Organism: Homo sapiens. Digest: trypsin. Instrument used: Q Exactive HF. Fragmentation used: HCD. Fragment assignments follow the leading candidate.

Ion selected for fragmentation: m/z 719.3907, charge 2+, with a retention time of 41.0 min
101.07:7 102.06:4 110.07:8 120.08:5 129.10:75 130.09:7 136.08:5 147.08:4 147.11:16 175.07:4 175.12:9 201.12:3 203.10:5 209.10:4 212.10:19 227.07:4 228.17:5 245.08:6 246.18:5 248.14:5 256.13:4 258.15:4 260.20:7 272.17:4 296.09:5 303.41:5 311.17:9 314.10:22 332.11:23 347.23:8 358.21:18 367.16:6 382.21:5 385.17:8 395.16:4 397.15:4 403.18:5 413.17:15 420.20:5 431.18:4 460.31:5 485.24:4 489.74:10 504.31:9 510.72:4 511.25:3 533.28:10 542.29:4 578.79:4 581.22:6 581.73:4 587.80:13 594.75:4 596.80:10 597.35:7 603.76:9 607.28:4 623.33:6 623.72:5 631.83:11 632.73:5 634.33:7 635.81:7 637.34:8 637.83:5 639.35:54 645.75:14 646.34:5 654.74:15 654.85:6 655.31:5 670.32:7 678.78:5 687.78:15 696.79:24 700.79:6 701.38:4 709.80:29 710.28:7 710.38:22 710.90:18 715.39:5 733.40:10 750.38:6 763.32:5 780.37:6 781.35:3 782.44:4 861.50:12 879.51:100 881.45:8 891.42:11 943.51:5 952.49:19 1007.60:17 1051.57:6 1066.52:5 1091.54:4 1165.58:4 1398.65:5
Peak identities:
147.11,y1
246.18,y2
347.23,y3
460.31,y4
782.44,y7
879.51,y8
1007.60,y9
504.31,y9²⁺
597.35,y11²⁺
245.08,b2
332.11,b3
431.18,b4
489.74,b9²⁺
1091.54,b10
596.80,b11²⁺
646.34,b12²⁺
129.10,y1-H2O
130.09,y1-NH3
228.17,y2-H2O
861.50,y8-H2O
227.07,b2-H2O
314.10,b3-H2O
413.17,b4-H2O
587.80,b11-H2O²⁺
637.34,b12-H2O²⁺
637.83,b12-NH3²⁺
102.06,a1
403.18,a4
710.38,p-H2O²⁺
420.20,int PGAH[+57.0215]
533.28,int PGAH[+57.0215]L
634.33,int PGAH[+57.0215]LT
110.07,imm(H)
Top candidate: EDSVKPGAH[+57.0215]LTVK, 70%